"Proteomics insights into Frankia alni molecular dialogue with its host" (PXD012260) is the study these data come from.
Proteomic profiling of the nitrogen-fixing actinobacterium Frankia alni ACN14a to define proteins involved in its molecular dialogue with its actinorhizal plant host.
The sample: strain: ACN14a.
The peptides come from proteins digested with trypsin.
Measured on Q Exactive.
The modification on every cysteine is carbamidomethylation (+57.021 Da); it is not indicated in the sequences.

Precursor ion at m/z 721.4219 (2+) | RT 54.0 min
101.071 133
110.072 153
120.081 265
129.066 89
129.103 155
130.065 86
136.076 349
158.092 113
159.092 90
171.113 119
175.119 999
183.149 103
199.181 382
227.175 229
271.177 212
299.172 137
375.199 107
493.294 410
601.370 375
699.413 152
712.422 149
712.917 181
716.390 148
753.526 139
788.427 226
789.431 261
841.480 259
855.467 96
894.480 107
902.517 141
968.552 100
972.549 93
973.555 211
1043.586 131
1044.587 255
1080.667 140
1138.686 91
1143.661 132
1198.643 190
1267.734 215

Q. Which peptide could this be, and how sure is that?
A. LLTEIRDLLAER
Reliability: 99%
Alternatives: n/a

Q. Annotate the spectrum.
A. 158.092 is y1-NH3, 175.119 is y1, 199.181 is a2, 227.175 is b2, 375.199 is y3, 493.294 is y8++, 601.370 is y5, 712.422 is p-H2O++, 712.917 is p-H2O++ isotope, 716.390 is y6, 841.480 is b7, 855.467 is y7-NH3, 968.552 is y8-NH3, 1138.686 is b10, 1198.643 is y10-NH3, 1267.734 is b11
Further peaks fit a co-eluting peptide: AGGIVAALGSGLVAER/2 at m/z 720.91, with 129.066 is b2, 299.172 is b4, 788.427 is y8, 972.549 is y10, 1043.586 is y11